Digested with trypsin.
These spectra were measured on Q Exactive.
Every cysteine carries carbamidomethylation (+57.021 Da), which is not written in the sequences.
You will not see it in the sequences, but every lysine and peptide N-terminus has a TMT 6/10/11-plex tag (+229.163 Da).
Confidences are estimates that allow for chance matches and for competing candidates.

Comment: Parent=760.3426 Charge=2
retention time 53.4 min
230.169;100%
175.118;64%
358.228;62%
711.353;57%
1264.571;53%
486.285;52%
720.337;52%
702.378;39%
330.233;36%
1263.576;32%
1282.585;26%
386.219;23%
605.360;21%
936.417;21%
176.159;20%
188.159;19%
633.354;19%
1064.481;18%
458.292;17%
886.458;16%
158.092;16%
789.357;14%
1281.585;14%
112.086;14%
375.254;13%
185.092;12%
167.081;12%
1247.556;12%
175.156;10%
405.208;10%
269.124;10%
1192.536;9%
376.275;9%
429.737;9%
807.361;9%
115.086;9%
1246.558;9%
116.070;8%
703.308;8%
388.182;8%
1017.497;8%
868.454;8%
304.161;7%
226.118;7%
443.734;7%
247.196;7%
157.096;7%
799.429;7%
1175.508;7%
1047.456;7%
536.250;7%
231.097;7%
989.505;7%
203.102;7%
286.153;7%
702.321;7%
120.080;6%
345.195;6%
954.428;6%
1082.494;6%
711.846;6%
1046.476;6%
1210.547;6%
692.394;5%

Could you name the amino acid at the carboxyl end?
Arginine [R].

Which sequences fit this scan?
#1 QQFS[Phospho]PSMTER (confident, 99%)

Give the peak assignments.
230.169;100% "cleaved tag"
175.118;64% "y1"
358.228;62% "b1"
711.353;57% "prec-H3PO4 2+"
1264.571;53% "none"
486.285;52% "b2"
720.337;52% "y6"
702.378;39% "b4-H3PO4"
330.233;36% "a1"
1263.576;32% "none"
1282.585;26% "none"
386.219;23% "none"
605.360;21% "a3"
936.417;21% "y8-H3PO4"
176.159;20% "none"
188.159;19% "none"
633.354;19% "b3"
1064.481;18% "y9-H3PO4"
458.292;17% "a2"
886.458;16% "b6-H3PO4"
158.092;16% "y1-NH3"
789.357;14% "y7-H3PO4"
1281.585;14% "none"
112.086;14% "imm. R-NH3"
375.254;13% "none"
185.092;12% "PS internal"
167.081;12% "PS-H2O internal"
1247.556;12% "none"
175.156;10% "none"
405.208;10% "y3"
269.124;10% "none"
1192.536;9% "none"
376.275;9% "none"
429.737;9% "none"
807.361;9% "none"
115.086;9% "none"
1246.558;9% "none"
116.070;8% "none"
703.308;8% "y6-NH3"
388.182;8% "y3-NH3"
1017.497;8% "b7-H3PO4"
868.454;8% "none"
304.161;7% "y2"
226.118;7% "none"
443.734;7% "none"
247.196;7% "none"
157.096;7% "PS-CO internal"
799.429;7% "b5-H3PO4"
1175.508;7% "none"
1047.456;7% "none"
536.250;7% "y4"
231.097;7% "TE internal"
989.505;7% "none"
203.102;7% "TE-CO internal"
286.153;7% "y2-H2O"
702.321;7% "y6-H2O"
120.080;6% "imm. F"
345.195;6% "none"
954.428;6% "none"
1082.494;6% "none"
711.846;6% "none"
1046.476;6% "none"
1210.547;6% "none"
692.394;5% "none"

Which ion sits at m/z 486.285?
m/z 486.285 corresponds to b2, i.e. the first 2 residues (QQ), charge 1+.

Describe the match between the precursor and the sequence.
Theoretical m/z 760.3443; mass error -2.3 ppm.

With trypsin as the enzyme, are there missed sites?
Count: 0.

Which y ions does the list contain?
y1, y2, y3, y4 and y6.